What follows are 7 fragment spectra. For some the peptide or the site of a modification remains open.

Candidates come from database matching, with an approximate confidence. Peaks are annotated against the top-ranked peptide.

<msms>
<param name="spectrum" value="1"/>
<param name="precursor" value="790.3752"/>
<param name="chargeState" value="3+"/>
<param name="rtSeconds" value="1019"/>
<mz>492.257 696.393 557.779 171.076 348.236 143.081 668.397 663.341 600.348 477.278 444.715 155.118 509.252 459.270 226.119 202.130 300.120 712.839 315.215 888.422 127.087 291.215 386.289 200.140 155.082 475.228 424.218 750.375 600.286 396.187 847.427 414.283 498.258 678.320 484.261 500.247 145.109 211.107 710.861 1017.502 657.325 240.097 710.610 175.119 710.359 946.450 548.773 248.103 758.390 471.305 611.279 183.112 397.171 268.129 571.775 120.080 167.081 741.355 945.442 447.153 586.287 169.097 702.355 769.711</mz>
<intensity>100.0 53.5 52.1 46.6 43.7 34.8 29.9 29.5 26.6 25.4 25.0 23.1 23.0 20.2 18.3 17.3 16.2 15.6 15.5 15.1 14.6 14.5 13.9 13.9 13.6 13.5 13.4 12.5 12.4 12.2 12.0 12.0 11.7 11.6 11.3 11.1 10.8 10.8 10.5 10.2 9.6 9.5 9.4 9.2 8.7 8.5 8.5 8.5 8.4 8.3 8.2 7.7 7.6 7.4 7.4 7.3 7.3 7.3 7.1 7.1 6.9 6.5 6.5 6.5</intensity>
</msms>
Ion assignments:
* 175.119 = y(1) +R
* 492.257 = y(4) +P(+15.99)GF
* 678.320 = y(6) +GE
* 396.187 = y(7)^2 +P(+15.99)
* 888.422 = y(8) +P
* 444.715 = y(8)^2
* 945.442 = y(9) +G
* 696.393 = b(6)
* 498.258 = b(9)^2 +P(+15.99)GE
* 571.775 = b(10)^2 +M(+15.99)
* 600.286 = b(11)^2 +G
* 712.839 = b(13)^2 +PQ
* 741.355 = b(14)^2 +G
* 475.228 = y(4)-17
* 668.397 = a(6)
* 268.129 = internal GPP(+15.99)
* 300.120 = internal P(+15.99)GE
* 397.171 = internal PP(+15.99)GE
* 447.153 = internal P(+15.99)GEM(+15.99)
* 120.080 = Imm-F
* 145.109 = cleaved tag
* 946.450 = y(9) isotope
ID: (+144.10)-RGPP(+15.99)GAP(+15.99)GEM(+15.99)GPQGPP(+15.99)GEP(+15.99)GFR
ID confidence: 35%
Could also be: other (65%)

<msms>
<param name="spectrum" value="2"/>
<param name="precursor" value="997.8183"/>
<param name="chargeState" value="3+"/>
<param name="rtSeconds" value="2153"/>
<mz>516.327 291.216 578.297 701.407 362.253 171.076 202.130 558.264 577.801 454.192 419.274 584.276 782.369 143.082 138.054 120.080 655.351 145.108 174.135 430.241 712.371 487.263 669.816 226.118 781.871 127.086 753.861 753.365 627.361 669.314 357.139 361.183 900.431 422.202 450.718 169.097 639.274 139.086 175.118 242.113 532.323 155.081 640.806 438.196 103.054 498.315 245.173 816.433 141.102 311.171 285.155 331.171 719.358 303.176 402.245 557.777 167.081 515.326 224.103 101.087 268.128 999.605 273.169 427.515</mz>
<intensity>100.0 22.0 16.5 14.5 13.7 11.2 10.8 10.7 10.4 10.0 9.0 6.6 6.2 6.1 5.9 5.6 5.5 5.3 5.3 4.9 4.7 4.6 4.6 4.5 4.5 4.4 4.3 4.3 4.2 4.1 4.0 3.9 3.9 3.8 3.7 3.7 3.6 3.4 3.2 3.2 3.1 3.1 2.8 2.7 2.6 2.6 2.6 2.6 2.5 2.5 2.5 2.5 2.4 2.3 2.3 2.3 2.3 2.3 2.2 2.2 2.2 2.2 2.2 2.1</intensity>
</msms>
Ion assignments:
* 291.216 = y(1) +K(+144.10)
* 362.253 = y(2) +A
* 419.274 = y(3) +G
* 516.327 = y(4) +P
* 701.407 = y(6) +GQ
* 816.433 = y(7) +D
* 577.801 = y(11)^2
* 202.130 = b(1) +(+144.10)-G
* 273.169 = b(2) +A
* 558.264 = b(5) +P(+15.99)GD
* 900.431 = b(8) +RGE
* 450.718 = b(8)^2
* 584.276 = b(11)^2 +P(+15.99)GP
* 640.806 = b(12)^2 +P(+15.99)
* 669.314 = b(13)^2 +G
* 753.365 = b(15)^2 +PA
* 781.871 = b(16)^2 +G
* 402.245 = y(3)-17
* 498.315 = y(4)-18
* 627.361 = y(5)-17
* 174.135 = a(1)
* 245.173 = a(2)
* 127.086 = internal GP-28
* 141.102 = internal PA-28
* 143.082 = internal P(+15.99)G-28
* 155.081 = internal GP
* 169.097 = internal PA
* 171.076 = internal P(+15.99)G
* 226.118 = internal QP
* 242.113 = internal AP(+15.99)G
* 268.128 = internal P(+15.99)GP
* 357.139 = internal AP(+15.99)GD
* 438.196 = internal P(+15.99)GPP(+15.99)G
* 454.192 = internal PP(+15.99)GAD
* 120.080 = Imm-F
* 145.108 = cleaved tag
* 669.816 = b(13)^2 isotope
* 753.861 = b(15)^2 isotope
* 782.369 = b(16)^2 isotope
ID: (+144.10)-GAP(+15.99)GDRGEP(+15.99)GPP(+15.99)GPAGFAGPP(+15.99)GADGQPGAK(+144.10)
ID confidence: 65%
Could also be: other (35%)

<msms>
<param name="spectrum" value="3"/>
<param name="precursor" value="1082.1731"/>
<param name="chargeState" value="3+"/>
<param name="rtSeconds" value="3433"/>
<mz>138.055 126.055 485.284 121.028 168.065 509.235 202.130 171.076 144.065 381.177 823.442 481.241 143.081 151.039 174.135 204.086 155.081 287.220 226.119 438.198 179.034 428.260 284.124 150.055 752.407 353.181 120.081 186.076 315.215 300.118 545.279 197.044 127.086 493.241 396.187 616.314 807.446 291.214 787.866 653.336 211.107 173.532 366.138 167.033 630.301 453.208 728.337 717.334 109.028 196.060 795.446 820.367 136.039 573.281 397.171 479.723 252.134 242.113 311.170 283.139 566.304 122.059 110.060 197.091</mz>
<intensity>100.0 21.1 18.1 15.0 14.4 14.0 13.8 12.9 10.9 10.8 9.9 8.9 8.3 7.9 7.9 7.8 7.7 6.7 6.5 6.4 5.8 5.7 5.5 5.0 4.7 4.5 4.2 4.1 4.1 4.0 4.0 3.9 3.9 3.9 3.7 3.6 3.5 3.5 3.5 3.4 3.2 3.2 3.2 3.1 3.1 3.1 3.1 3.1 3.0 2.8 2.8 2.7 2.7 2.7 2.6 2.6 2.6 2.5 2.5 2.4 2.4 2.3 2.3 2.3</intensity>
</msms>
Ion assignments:
* 573.281 = y(5)
* 630.301 = y(6) +G
* 717.334 = y(7) +S
* 479.723 = y(10)^2 +P(+15.99)GA
* 202.130 = b(1) +(+144.10)-G
* 315.215 = b(2) +L
* 428.260 = b(3) +P(+15.99)
* 485.284 = b(4) +G
* 752.407 = b(7) +PP(+15.99)G
* 823.442 = b(8) +A
* 566.304 = y(6)-64
* 653.336 = y(7)-64
* 174.135 = a(1)
* 287.220 = a(2)
* 795.446 = a(8)
* 120.081 = Imm-F
ID: (+144.10)-GLP(+15.99)GPP(+15.99)GAP(+15.99)GPQGFQGPPGEP(+15.99)GEP(+15.99)GASGPM(+15.99)GPR
ID confidence: 15%
Could also be: (+144.10)-GLP(+15.99)GPP(+15.99)GAP(+15.99)GPQGFQGPPGEP(+15.99)GEP(+15.99)GASGP(+15.99)MGPR (5%); (+144.10)-GLP(+15.99)GPP(+15.99)GAPGPQGFQGPP(+15.99)GEP(+15.99)GEP(+15.99)GASGP(+15.99)MGPR (5%); (+144.10)-GLP(+15.99)GPP(+15.99)GAP(+15.99)GPQGFQGPP(+15.99)GEPGEP(+15.99)GASGP(+15.99)MGPR (5%); other (70%)

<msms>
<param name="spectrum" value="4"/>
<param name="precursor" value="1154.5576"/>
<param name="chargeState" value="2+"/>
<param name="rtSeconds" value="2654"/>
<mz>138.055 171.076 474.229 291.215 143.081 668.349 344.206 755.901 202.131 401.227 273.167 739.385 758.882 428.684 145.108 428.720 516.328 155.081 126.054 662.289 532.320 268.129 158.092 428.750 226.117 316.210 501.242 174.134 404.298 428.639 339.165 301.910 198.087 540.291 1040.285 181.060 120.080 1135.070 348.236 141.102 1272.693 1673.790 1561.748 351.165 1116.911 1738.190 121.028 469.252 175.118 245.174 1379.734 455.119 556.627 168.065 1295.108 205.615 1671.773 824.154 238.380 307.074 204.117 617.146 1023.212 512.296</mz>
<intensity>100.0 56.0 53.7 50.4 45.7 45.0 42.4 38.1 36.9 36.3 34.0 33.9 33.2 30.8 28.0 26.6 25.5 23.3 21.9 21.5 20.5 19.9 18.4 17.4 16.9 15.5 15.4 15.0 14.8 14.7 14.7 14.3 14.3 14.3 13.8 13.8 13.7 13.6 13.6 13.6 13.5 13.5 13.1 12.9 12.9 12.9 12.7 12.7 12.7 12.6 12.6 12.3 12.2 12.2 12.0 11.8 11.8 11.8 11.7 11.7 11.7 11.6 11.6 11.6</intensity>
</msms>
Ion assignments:
* 175.118 = y(1) +R
* 474.229 = y(4) +P(+15.99)GE
* 662.289 = y(6) +GM
* 202.131 = b(1) +(+144.10)-G
* 273.167 = b(2) +A
* 344.206 = b(3) +A
* 401.227 = b(4) +G
* 668.349 = b(7) +PP(+15.99)G
* 158.092 = y(1)-17
* 174.134 = a(1)
* 245.174 = a(2)
* 316.210 = a(3)
* 226.117 = internal AGP
* 268.129 = internal GPP(+15.99)
* 339.165 = internal AGPP(+15.99)
* 145.108 = cleaved tag
ID: (+144.10)-GAAGPP(+15.99)GPP(+15.99)GAAGTP(+15.99)GLQGMP(+15.99)GER
ID confidence: 30%
Could also be: other (70%)

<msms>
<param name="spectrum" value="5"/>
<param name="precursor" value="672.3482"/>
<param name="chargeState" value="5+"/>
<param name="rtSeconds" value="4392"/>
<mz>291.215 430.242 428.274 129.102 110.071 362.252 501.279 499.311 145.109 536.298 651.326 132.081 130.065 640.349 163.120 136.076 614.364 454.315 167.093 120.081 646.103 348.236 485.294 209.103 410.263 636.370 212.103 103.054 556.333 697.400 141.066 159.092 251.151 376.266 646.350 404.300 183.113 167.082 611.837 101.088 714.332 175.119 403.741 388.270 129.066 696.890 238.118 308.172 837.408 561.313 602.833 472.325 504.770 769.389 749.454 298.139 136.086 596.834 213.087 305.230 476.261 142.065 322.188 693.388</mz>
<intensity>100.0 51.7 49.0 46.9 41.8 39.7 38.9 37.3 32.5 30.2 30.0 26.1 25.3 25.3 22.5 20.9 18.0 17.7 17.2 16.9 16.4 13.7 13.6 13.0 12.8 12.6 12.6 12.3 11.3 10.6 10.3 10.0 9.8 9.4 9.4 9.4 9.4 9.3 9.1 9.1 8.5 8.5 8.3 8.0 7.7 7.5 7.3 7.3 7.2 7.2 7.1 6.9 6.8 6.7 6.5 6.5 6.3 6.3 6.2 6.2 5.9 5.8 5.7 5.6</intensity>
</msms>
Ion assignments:
* 291.215 = y(1) +K(+144.10)
* 428.274 = y(2) +H
* 499.311 = y(3) +A
* 636.370 = y(4) +H
* 749.454 = y(5) +L
* 504.770 = y(7)^2 +SD(+57.02)
* 561.313 = y(8)^2 +L
* 596.834 = y(9)^2 +A
* 640.349 = y(10)^2 +S
* 696.890 = y(11)^2 +L
* 430.242 = b(3) +(+144.10)-VAD
* 501.279 = b(4) +A
* 614.364 = b(5) +L
* 410.263 = y(2)-18
* 697.400 = b(6)-18
* 308.172 = internal VAH
* 322.188 = internal LHA
* 110.071 = Imm-H
* 145.109 = cleaved tag
ID: (+144.10)-VADALTNAVAHVDDM(+15.99)PNALSALSD(+57.02)LHAHK(+144.10)
ID confidence: 15%
Could also be: (+144.10)-VADALTNAVAHVDDMP(+15.99)NALSALSD(+57.02)LHAHK(+144.10) (10%); (+144.10)-VADALTNAVAHVDDM(+15.99)PNALSALSDLH(+57.02)AHK(+144.10) (10%); other (65%)

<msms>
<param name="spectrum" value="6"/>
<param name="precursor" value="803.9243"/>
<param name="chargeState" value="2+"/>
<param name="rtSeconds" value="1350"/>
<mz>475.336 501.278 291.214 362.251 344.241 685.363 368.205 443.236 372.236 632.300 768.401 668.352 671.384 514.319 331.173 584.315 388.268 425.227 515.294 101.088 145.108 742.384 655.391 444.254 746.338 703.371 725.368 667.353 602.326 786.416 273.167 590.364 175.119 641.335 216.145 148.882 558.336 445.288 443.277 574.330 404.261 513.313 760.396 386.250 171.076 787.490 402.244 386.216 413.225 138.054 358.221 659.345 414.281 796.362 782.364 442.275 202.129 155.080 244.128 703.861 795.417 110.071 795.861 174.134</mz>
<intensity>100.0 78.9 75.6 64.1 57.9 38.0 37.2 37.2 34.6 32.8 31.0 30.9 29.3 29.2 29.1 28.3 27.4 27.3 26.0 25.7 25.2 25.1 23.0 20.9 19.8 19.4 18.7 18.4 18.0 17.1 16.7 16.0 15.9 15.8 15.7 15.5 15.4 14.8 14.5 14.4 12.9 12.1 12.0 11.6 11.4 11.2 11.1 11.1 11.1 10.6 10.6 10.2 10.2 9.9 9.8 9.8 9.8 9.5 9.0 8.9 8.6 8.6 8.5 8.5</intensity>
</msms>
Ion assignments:
* 291.214 = y(1) +K(+144.10)
* 388.268 = y(2) +P
* 445.288 = y(3) +G
* 558.336 = y(4) +P(+15.99)
* 655.391 = y(5) +P
* 202.129 = b(1) +(+144.10)-G
* 386.216 = b(3) +PS
* 443.236 = b(4) +G
* 668.352 = b(6) +PQ
* 725.368 = b(7) +G
* 368.205 = b(3)-18
* 425.227 = b(4)-18
* 174.134 = a(1)
* 358.221 = a(3)
* 795.417 = prec-17^2
* 145.108 = cleaved tag
ID: (+144.10)-GPSGPQGP(+15.99)GGPP(+15.99)GPK(+144.10)
ID confidence: 65%
Could also be: (+144.10)-GPSGPQGPGGP(+15.99)P(+15.99)GPK(+144.10) (5%); other (30%)

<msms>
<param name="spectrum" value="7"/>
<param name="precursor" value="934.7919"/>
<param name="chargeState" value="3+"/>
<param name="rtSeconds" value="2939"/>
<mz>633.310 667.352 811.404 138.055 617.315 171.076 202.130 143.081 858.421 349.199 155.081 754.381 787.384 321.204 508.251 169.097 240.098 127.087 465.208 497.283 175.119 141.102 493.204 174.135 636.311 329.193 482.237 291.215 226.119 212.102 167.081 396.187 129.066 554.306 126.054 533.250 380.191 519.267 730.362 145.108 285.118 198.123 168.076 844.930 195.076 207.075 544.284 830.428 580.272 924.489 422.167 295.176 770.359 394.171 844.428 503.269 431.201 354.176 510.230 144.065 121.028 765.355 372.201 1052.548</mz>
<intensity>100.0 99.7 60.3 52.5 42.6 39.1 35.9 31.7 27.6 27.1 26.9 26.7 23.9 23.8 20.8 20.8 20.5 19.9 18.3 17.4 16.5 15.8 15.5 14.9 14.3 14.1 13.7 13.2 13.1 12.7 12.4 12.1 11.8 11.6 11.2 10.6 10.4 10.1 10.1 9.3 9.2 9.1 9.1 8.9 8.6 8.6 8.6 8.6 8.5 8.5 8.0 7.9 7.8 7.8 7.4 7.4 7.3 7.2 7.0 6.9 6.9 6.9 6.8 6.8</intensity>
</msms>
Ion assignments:
* 175.119 = y(1) +R
* 329.193 = y(3) +GP
* 497.283 = y(5) +PA
* 554.306 = y(6) +G
* 667.352 = y(7) +P(+15.99)
* 754.381 = y(8) +S
* 811.404 = y(9) +G
* 924.489 = y(10) +I
* 1052.548 = y(12) +GA
* 844.428 = y(19)^2
* 202.130 = b(1) +(+144.10)-G
* 349.199 = b(2) +F
* 519.267 = b(4) +P(+15.99)G
* 633.310 = b(5) +N
* 730.362 = b(6) +P
* 787.384 = b(7) +G
* 858.421 = b(8) +A
* 770.359 = b(7)-17
* 174.135 = a(1)
* 321.204 = a(2)
* 830.428 = a(8)
* 127.087 = internal PG-28
* 129.066 = internal GA
* 141.102 = internal PA-28
* 143.081 = internal P(+15.99)G-28
* 155.081 = internal PG
* 169.097 = internal PA
* 171.076 = internal P(+15.99)G
* 212.102 = internal NP
* 226.119 = internal PGA
* 285.118 = internal P(+15.99)GN
* 354.176 = internal PAGQ
* 380.191 = internal PGPAG
* 396.187 = internal PGAP(+15.99)G
* 482.237 = internal PAGQQ
* 508.251 = internal PGPAGQ
* 510.230 = internal P(+15.99)GNPGA
* 145.108 = cleaved tag
* 844.930 = y(19)^2 isotope
ID: (+144.10)-GFP(+15.99)GNPGAP(+15.99)GSPGPAGQQGAIGSP(+15.99)GPAGPR
ID confidence: 45%
Could also be: (+144.10)-GFPGNP(+15.99)GAP(+15.99)GSPGPAGQQGAIGSP(+15.99)GPAGPR (20%); (+144.10)-GFP(+15.99)GNPGAPGSP(+15.99)GPAGQQGAIGSP(+15.99)GPAGPR (5%); other (30%)

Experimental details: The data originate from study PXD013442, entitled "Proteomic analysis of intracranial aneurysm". Sample organism: Homo sapiens. Conditions of this sample: material: brain vessel tissue; groups in itraq mix: control and three intracranial aneurysm subgroups (pooled). The peptides come from proteins digested with trypsin. These are HCD spectra acquired on LTQ Orbitrap.